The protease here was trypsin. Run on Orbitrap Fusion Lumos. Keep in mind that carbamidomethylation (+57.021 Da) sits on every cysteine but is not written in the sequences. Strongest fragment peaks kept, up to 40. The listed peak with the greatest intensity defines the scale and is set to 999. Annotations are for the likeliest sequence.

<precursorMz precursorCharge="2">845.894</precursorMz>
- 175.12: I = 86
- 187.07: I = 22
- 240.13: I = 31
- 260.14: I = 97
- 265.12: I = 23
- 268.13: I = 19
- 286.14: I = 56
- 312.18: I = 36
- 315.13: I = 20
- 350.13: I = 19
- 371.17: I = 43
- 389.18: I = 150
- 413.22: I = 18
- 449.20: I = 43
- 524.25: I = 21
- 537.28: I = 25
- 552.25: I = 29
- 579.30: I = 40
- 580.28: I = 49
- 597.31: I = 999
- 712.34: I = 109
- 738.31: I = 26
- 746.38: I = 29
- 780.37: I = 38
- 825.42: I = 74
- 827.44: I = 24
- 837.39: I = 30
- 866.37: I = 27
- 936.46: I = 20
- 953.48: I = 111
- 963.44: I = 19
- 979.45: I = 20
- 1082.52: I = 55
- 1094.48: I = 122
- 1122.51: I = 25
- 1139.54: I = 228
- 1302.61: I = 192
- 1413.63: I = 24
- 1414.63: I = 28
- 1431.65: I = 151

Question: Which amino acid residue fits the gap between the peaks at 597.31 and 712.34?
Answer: A difference of 115.03 is observed; it matches aspartate (D), residue mass 115.03.

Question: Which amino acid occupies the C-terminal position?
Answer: R = arginine.

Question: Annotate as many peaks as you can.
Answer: 175.12 -> y1, 312.18 -> y2, 413.22 -> y3, 597.31 -> y5, 712.34 -> y6, 825.42 -> y7, 953.48 -> y8, 1082.52 -> y9, 1139.54 -> y10, 1302.61 -> y11, 1431.65 -> y12, 780.37 -> y13^2, 260.14 -> b2, 389.18 -> b3, 552.25 -> b4, 738.31 -> b6, 866.37 -> b7, 979.45 -> b8, 1094.48 -> b9, 579.30 -> y5-H2O, 580.28 -> y5-NH3, 936.46 -> y8-NH3, 1122.51 -> y10-NH3, 1413.63 -> y12-H2O, 371.17 -> b3-H2O, 524.25 -> a4, 187.07 -> internal-GE, 268.13 -> internal-PST-H2O, 286.14 -> internal-PST, 315.13 -> internal-GEQ, 350.13 -> internal-EYG, 1414.63 -> y12-H2O 13C

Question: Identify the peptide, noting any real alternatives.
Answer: MKEYGEQIDPSTHR (0.99)

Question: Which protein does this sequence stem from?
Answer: Protein canopy homolog 2 (CNPY2, Q9Y2B0), residues 89 to 102.

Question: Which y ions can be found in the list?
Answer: y1, y2, y3, y5, y6, y7, y8, y9, y10, y11, y12 and y13.

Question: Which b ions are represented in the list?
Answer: b2, b3, b4, b6, b7, b8 and b9.